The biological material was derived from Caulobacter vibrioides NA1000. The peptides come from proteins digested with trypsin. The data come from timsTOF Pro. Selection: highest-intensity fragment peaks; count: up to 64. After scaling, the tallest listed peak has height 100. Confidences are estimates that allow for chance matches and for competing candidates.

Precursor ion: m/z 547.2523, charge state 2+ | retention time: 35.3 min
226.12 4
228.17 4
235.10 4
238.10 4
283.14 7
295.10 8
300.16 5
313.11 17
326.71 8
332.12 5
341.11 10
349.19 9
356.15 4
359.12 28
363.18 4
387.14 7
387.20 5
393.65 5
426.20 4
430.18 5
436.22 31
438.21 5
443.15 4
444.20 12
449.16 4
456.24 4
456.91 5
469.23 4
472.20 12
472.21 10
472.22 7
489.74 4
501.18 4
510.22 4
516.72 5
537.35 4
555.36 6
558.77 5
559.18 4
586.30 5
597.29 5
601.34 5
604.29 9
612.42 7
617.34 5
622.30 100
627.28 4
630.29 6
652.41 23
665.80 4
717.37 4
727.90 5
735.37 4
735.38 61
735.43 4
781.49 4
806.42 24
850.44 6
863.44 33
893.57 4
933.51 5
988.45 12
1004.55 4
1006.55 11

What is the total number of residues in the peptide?
Residue count: 10.

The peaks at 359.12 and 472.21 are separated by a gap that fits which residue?
The gap amounts to 113.09; the matching residue is leucine or isoleucine (L/I) at residue mass 113.08.

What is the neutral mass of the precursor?
Computed: 1092.490 Da. Method: (m/z − 1.00728) × 2.

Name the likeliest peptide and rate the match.
* DN(+0.98)GAIWSMAK (prob. 98%)

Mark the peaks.
341.11 b4-18
349.19 y3
359.12 b4
387.20 int. IWS
436.22 y4
472.21 b5
489.74 y9^2
604.29 y5-18
622.30 y5
717.37 y6-18
735.38 y6
806.42 y7
863.44 y8

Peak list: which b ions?
b4 and b5.